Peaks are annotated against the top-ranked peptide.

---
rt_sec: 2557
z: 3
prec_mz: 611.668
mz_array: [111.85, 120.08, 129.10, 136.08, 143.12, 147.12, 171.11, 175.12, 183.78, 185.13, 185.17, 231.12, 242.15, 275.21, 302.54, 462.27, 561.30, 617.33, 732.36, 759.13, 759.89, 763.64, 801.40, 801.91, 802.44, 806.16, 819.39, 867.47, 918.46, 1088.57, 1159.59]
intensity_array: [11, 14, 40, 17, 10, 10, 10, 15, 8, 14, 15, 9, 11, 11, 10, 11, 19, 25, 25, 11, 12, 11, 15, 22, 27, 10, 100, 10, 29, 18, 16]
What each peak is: 136.08 Y immonium | 143.12 internal GL-CO | 171.11 internal GL | 175.12 y1 | 185.13 b2 | 242.15 internal IAG | 561.30 b6 | 617.33 y5 | 732.36 y6 | 802.44 b9 | 819.39 y7 | 918.46 y8 | 1088.57 y10 | 1159.59 y11
Peptide: IAAAYAIAGLVSDAELER
How sure: almost certain, 99%
Alternative assignments: none
Mods: none; Formula: C81H133N21O27; Calculated mass: 1831.9680 Da; Share of listed intensity explained: 59%; Bond coverage: 10 of 17; From protein: Malate dehydrogenase (Oxaloacetate-decarboxylating) (DEACI_2825, A0A8S0XCG2); Location: 342-359; Protein's organism: Acididesulfobacillus acetoxydans; Precursor neutral mass: 1831.982 Da; Order not shown by the fragments: I1-A2, A3-A6, A14-E17

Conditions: Sample: Acididesulfobacillus acetoxydans. The sample: strain: DSM 29876; material: cells; medium: anoxic basal medium with glycerol and yeast extract; time: mid-exponential phase; treatment: nitrate as electron acceptor (20 mM nitrate). The proteins underwent trypsin digestion. The peptide ions were fragmented by HCD; the mass spectrometer was Orbitrap Exploris 480.